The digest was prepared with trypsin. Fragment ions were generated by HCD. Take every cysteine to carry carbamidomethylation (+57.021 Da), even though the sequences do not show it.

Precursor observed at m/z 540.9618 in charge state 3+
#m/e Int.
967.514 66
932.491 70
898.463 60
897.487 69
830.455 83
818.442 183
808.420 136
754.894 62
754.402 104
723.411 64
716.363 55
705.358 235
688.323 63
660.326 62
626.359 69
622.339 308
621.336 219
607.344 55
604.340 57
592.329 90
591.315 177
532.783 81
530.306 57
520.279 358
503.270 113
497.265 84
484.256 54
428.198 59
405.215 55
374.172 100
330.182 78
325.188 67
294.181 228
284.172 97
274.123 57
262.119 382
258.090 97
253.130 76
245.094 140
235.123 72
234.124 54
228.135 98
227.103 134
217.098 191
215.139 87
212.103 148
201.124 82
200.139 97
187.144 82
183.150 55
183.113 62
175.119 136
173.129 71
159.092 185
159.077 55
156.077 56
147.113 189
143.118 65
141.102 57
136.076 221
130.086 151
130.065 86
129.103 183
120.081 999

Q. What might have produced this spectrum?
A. {"IPCIGLHSVNVFHK": "99%"}

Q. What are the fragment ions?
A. 120.081 Imm-F; 129.103 y1-H2O; 130.086 y1-NH3; 147.113 y1; 183.150 a2; 284.172 y2; 428.198 internal-PCIG; 484.256 b4; 503.270 y13 3+; 530.306 y4; 754.402 y13 2+; 830.455 y7; 967.514 y8